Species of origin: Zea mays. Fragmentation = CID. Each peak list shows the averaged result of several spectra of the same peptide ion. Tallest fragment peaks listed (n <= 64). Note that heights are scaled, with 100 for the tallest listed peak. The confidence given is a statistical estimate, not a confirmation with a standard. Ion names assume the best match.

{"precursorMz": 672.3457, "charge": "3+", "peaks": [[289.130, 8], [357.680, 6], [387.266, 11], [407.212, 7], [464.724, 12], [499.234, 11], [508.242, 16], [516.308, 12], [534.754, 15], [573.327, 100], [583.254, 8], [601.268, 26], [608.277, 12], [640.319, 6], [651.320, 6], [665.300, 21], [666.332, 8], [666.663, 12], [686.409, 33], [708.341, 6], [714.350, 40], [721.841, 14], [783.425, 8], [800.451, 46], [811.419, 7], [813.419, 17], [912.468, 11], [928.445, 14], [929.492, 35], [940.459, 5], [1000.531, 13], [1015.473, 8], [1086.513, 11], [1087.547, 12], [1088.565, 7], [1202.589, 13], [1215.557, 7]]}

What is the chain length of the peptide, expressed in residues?
Its length is 18 residues.

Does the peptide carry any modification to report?
Yes, carbamidomethylation on C1.

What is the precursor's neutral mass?
Subtract 1.00728 from the m/z and multiply the result by 3: 2014.015 Da.

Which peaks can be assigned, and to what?
y3+	387.266
y4+	516.308
y5+	573.327
y6+	686.409
y7+	800.451
y8+	929.492
y9+	1000.531
y10+	1087.547
y11+	1202.589
b2+	289.130
b5+	601.268
b6+	714.350
b6++	357.680
b7+	813.419
b7++	407.212
b8+	928.445
b8++	464.724
b9+	1015.473
b9++	508.242
b10+	1086.513
b11+	1215.557
b11++	608.277
b12++	665.300
b13++	721.841
y7-NH3+	783.425
y8-NH3+	912.468
b5-H2O+	583.254
b9-H2O++	499.234
b10-H2O++	534.754
parent-H2O+++	666.332
parent-NH3+++	666.663
internal PNTIVD	640.319
y10+ 13C	1088.565

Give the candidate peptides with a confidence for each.
* C[Carbamidomethyl]KPNTIVDSAENLGEVLR (0.99)

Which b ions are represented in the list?
b2, b5, b6, b7, b8, b9, b10, b11, b12 and b13.

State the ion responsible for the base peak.
m/z 573.327, ion y5+, the last 5 residues (GEVLR), charge 1+.

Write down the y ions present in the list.
y3, y4, y5, y6, y7, y8, y9, y10 and y11.

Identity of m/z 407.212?
You are looking at b7++ at m/z 407.212, which corresponds to the first 7 residues (CKPNTIV), charge 2+.